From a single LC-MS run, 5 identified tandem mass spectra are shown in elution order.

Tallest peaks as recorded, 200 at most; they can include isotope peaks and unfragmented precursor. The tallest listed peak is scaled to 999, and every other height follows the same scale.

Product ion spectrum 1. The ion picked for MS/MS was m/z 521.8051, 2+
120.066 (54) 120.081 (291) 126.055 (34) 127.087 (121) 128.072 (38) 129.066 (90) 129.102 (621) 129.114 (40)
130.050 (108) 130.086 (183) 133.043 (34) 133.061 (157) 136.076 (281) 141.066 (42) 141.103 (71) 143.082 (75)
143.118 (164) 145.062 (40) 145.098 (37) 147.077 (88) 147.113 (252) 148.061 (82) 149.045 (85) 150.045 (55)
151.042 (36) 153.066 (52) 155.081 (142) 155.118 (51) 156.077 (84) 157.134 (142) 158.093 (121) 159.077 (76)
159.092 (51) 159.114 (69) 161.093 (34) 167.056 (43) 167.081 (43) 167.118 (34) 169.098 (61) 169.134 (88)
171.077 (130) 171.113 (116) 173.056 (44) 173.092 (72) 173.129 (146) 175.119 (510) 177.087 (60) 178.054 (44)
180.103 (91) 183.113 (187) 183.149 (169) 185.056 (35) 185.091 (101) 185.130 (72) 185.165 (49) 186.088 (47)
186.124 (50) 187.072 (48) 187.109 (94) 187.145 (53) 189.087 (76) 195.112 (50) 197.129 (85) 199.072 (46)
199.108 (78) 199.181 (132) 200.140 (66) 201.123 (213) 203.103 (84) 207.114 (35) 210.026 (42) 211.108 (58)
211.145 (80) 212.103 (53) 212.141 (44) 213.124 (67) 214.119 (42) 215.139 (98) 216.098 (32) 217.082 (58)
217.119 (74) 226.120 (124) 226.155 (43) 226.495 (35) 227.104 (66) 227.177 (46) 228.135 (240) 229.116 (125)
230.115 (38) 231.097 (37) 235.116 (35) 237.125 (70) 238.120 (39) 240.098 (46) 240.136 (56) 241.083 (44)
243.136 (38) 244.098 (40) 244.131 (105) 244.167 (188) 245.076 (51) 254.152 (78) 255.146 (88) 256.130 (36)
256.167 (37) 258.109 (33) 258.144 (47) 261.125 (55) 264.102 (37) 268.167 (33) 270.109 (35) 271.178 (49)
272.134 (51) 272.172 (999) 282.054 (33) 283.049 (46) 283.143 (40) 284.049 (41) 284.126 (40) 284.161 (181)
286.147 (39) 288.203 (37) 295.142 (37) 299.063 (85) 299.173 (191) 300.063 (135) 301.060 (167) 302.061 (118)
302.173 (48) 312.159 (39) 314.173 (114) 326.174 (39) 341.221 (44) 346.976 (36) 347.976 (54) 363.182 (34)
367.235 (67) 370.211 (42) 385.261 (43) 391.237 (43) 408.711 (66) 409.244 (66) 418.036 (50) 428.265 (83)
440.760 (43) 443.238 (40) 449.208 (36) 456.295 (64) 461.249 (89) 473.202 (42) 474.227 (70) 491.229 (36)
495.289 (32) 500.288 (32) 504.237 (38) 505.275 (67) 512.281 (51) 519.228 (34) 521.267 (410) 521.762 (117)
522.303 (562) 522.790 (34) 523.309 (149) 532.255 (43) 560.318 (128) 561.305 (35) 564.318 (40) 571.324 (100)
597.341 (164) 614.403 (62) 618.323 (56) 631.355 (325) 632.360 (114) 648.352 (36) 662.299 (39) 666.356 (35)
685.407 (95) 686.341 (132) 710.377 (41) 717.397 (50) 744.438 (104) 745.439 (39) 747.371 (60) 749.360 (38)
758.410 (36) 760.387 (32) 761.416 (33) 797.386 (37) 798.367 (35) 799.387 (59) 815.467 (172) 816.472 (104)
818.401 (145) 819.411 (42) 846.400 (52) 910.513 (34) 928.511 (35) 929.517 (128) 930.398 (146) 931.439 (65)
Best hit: INALAVSAQR
Confidence: confident, 98%
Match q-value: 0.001 | Measured neutral mass: 1041.596 Da
Ions assigned: 175.12 -> y1, 631.36 -> y6, 228.14 -> b2, 299.17 -> b3, 815.47 -> y8, 560.32 -> y5, 929.52 -> y9, 158.09 -> y1-NH3, 632.36 -> y6+i, 744.44 -> y7, 816.47 -> y8+i, 461.25 -> y4, 200.14 -> a2, 211.11 -> b2-NH3, 271.18 -> a3, 129.11 -> imm. R, 443.24 -> y4-H2O, 745.44 -> y7+i, 286.15 -> y2-NH3

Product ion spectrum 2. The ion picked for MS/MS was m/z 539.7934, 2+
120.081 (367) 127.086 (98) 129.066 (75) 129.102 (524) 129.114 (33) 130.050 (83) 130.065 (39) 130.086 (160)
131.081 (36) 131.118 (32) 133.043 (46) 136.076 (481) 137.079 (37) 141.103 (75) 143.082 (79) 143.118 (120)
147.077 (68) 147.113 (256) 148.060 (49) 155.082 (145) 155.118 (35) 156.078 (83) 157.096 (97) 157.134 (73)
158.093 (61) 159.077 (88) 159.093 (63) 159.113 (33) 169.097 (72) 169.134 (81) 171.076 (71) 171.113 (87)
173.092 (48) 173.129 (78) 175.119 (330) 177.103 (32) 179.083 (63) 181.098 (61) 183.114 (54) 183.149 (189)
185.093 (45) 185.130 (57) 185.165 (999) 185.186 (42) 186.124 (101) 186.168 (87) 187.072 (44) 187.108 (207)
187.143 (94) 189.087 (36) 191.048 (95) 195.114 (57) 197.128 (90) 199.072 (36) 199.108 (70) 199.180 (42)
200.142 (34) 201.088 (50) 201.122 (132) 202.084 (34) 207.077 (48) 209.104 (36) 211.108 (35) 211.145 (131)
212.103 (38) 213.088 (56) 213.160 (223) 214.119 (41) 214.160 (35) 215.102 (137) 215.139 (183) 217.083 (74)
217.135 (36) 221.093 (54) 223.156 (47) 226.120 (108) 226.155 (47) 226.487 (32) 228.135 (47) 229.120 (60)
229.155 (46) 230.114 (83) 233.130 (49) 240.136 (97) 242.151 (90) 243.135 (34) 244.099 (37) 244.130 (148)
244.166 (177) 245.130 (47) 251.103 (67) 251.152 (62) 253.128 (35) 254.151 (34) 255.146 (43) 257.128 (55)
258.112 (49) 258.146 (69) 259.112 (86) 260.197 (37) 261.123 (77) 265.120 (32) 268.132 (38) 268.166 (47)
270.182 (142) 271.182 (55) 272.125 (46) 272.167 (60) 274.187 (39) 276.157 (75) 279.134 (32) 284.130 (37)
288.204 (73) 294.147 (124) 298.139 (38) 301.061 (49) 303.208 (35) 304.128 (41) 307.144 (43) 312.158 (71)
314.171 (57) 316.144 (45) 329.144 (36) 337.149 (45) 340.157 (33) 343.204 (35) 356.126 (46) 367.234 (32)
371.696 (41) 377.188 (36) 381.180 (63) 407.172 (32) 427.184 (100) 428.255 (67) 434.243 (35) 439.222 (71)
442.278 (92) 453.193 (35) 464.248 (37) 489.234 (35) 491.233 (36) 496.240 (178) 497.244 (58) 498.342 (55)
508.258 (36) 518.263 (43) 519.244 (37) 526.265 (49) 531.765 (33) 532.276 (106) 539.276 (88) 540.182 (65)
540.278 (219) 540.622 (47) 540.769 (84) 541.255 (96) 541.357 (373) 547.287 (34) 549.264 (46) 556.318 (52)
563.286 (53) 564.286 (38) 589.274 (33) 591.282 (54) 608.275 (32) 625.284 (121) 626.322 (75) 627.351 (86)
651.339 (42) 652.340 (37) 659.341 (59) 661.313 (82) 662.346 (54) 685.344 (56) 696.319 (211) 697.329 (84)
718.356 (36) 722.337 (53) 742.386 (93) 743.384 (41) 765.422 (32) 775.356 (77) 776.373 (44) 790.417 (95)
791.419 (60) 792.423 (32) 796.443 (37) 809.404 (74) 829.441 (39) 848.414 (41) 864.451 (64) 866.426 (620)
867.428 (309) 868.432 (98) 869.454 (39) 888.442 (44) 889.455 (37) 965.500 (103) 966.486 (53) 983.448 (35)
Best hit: LVGLAEGYEK
Confidence: confident, 99%
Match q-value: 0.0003 | Measured neutral mass: 1077.572 Da
Ions assigned: 185.17 -> a2, 866.43 -> y8, 129.10 -> y1-H2O, 136.08 -> imm. Y, 867.43 -> y8+i, 147.11 -> y1, 213.16 -> b2, 696.32 -> y6, 496.24 -> y4, 130.09 -> y1-NH3, 270.18 -> b3, 625.28 -> y5, 965.50 -> y9, 868.43 -> y8+2i, 242.15 -> internal GLA, 186.17 -> a2+i, 276.16 -> y2, 809.40 -> y7, 439.22 -> y3, 258.15 -> y2-H2O, 497.24 -> y4+i, 314.17 -> internal LAE, 271.18 -> b3+i, 848.41 -> y8-H2O, 137.08 -> imm. Y+i

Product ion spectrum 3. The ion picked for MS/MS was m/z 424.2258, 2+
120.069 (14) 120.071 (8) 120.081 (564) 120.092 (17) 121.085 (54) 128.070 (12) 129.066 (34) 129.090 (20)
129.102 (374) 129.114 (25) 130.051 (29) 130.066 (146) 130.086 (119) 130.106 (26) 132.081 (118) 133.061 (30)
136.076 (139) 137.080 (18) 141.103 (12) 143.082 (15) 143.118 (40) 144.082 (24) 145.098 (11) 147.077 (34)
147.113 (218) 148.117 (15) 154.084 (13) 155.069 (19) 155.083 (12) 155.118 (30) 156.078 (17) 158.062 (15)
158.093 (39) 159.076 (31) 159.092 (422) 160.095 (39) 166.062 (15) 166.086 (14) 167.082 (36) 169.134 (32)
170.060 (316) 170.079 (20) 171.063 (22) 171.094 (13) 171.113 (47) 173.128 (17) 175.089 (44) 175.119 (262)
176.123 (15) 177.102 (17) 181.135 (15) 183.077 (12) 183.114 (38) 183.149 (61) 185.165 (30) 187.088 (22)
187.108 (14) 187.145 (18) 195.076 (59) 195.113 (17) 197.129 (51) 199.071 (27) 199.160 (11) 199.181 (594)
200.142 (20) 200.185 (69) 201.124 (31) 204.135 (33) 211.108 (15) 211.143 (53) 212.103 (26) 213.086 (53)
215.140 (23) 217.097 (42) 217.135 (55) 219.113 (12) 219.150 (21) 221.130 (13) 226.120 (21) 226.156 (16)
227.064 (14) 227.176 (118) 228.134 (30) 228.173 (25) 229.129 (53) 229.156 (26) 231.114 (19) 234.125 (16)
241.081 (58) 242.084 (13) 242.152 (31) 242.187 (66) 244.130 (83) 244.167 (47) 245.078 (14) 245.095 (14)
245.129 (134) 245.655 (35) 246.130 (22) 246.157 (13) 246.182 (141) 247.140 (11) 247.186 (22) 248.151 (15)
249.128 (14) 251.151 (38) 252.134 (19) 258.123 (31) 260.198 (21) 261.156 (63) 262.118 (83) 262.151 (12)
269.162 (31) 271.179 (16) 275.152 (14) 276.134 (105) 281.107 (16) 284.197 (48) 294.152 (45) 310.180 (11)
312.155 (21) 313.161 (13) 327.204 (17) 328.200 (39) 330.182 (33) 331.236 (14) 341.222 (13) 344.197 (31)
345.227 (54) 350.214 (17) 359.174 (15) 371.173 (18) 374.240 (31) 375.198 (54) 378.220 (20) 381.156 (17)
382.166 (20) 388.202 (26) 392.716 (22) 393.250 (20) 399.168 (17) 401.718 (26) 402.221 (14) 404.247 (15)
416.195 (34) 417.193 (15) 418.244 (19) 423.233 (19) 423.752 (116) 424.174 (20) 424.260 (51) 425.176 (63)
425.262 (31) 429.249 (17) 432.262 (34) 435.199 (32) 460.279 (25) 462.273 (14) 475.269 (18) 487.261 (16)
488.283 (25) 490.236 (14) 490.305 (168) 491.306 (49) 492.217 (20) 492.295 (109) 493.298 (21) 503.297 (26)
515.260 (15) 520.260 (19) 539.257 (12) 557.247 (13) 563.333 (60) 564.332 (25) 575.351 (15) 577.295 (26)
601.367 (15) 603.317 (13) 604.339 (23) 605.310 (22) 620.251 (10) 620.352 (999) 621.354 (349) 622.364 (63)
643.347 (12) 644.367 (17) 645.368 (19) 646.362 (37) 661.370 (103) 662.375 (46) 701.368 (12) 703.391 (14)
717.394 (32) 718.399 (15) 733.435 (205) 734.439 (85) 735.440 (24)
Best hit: WGTAWVK
Confidence: probable, 90%
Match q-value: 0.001 | Measured neutral mass: 846.437 Da
Ions assigned: 159.09 -> imm. W, 129.10 -> y1-H2O, 147.11 -> y1, 246.18 -> y2, 130.09 -> y1-NH3, 661.37 -> y6, 662.38 -> y6+i, 160.10 -> imm. W+i, 416.20 -> b4, 432.26 -> y3, 388.20 -> a4, 503.30 -> y4, 229.16 -> y2-NH3, 228.17 -> y2-H2O, 604.34 -> y5, 247.19 -> y2+i, 148.12 -> y1+i

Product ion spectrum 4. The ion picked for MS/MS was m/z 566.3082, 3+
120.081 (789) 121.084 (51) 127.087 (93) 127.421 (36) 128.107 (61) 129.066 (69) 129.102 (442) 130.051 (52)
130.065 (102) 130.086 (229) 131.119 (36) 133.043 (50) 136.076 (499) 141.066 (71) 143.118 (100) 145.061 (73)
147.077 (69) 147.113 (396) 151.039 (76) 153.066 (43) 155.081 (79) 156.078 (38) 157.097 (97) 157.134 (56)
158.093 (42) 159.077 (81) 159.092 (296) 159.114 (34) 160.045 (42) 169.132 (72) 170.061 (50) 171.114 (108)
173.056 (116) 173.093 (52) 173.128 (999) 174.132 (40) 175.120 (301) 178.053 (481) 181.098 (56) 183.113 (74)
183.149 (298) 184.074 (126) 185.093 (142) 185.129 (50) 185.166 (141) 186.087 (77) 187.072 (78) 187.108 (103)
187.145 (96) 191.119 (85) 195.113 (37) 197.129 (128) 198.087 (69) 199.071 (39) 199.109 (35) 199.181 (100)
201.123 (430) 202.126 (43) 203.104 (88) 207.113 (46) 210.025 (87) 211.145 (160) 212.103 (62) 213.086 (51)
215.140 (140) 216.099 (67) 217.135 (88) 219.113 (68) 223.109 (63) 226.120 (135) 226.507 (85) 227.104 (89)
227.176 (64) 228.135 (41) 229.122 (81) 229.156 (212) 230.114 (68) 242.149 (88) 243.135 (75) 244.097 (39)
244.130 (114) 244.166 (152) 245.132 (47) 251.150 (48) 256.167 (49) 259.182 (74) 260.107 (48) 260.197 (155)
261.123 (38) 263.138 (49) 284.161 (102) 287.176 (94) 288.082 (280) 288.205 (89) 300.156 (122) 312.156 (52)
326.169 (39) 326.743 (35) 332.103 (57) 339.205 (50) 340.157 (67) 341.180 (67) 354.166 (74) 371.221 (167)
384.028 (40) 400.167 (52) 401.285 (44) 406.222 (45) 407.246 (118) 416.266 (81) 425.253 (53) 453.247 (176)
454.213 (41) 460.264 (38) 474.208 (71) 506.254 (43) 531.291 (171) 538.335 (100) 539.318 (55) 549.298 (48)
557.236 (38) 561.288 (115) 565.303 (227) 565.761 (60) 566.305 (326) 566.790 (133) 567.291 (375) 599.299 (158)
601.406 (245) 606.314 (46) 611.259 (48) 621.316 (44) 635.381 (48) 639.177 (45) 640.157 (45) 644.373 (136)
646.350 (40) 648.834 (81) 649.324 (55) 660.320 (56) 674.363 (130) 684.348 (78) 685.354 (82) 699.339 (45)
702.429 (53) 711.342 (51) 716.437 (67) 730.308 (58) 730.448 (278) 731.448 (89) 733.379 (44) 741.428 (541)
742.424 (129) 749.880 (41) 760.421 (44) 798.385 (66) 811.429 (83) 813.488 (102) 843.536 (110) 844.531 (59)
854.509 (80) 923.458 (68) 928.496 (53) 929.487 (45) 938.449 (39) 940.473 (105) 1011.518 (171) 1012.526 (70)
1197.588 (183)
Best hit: ADLVC(+57.02)NGILPIDQLR
Confidence: probable, 90%
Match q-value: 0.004 | Measured neutral mass: 1695.903 Da
Ions assigned: 741.43 -> y6, 566.31 -> precursor(3+), 175.12 -> y1, 531.29 -> y4, 371.22 -> y6(2+), 644.37 -> y5, 300.16 -> b3, 288.21 -> y2, 159.08 -> a2, 416.27 -> y3, 854.51 -> y7, 187.07 -> b2, 730.31 -> b7, 133.04 -> imm. C(cam), 158.09 -> y1-NH3
Further peaks fit a co-eluting peptide: SLTTVWAEHLGDELK (3+), giving 147.11 -> y1, 201.12 -> b2, 260.20 -> y2, 561.29 -> y5, 811.43 -> y7, 940.47 -> y8, 1011.52 -> y9, 1197.59 -> y10

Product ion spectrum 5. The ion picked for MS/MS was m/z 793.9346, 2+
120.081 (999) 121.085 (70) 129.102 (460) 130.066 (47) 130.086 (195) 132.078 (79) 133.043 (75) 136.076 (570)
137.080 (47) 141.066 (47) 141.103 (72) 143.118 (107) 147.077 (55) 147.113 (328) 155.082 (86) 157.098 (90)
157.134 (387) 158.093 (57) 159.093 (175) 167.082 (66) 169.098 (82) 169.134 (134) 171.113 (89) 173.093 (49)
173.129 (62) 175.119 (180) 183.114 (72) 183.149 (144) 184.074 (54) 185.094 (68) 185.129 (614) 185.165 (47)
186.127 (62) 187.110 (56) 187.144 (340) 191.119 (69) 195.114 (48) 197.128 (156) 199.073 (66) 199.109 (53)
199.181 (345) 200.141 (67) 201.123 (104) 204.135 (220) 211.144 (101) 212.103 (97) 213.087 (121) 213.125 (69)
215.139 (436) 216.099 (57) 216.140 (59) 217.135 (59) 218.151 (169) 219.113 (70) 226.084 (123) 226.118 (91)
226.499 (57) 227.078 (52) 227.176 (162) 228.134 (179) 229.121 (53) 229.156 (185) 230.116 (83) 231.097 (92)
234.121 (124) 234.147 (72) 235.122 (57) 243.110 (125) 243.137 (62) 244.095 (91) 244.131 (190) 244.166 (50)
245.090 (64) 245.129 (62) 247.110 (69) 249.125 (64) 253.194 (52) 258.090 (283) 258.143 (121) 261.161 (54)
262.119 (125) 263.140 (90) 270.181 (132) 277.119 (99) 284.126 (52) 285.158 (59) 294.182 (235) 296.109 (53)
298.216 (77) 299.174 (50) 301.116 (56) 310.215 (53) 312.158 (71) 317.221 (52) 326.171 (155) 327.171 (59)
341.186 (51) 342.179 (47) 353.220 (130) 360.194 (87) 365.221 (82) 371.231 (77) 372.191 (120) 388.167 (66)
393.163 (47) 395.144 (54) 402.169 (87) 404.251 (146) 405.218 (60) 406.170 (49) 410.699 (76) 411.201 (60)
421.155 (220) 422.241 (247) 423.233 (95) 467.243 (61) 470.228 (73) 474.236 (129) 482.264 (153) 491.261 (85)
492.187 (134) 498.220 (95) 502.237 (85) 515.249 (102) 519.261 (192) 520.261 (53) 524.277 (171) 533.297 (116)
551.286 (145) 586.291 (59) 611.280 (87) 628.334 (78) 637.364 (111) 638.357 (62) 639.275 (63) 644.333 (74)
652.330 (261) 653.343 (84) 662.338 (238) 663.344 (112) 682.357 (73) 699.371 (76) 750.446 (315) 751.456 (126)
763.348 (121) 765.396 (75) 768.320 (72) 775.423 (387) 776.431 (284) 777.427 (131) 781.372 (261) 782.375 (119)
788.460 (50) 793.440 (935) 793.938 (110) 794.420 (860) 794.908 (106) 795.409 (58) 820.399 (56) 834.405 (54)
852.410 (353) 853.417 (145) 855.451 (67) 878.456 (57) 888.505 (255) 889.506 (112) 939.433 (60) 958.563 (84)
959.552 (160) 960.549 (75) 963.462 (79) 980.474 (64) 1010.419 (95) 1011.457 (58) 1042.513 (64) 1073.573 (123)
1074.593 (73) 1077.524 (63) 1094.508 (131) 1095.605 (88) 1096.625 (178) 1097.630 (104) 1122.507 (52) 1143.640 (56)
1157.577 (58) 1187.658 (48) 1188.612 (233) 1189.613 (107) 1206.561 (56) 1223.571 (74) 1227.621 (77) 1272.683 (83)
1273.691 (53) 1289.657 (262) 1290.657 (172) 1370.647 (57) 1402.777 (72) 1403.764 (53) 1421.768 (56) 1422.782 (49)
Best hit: IALTDNAIIEESLGK
Confidence: confident, 99%
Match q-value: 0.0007 | Measured neutral mass: 1585.855 Da
Ions assigned: 185.13 -> b2, 129.10 -> y1-H2O, 157.13 -> a2, 775.42 -> y7, 147.11 -> y1, 776.43 -> y7+i, 1289.66 -> y12, 888.51 -> y8, 662.34 -> y6, 1188.61 -> y11, 204.14 -> y2, 130.09 -> y1-NH3, 1290.66 -> y12+i, 959.55 -> y9, 404.25 -> y4, 1073.57 -> y10, 533.30 -> y5, 663.34 -> y6+i, 889.51 -> y8+i, 793.94 -> precursor(2+), 1189.61 -> y11+i, 628.33 -> b6, 298.22 -> b3, 699.37 -> b7, 960.55 -> y9+i, 644.33 -> y6-H2O, 586.29 -> y11-NH3(2+), 301.12 -> internal DNA, 187.11 -> y2-NH3, 317.22 -> y3, 299.17 -> internal NAI
Further peaks fit a co-eluting peptide: SGINFPC(+57.02)YAFENQAETEGFAK (3+), giving 218.15 -> y2, 365.22 -> y3, 372.19 -> b4, 422.24 -> y4, 519.26 -> b5, 551.29 -> y5, 652.33 -> y6, 781.37 -> y7, 852.41 -> y8, 980.47 -> y9, 1094.51 -> y10

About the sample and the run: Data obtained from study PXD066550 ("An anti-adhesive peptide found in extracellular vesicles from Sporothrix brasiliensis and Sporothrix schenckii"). In terms of species, the sample is from Sporothrix sp. Protease used: trypsin. Spectra from Orbitrap Exploris 480, fragmentation method HCD.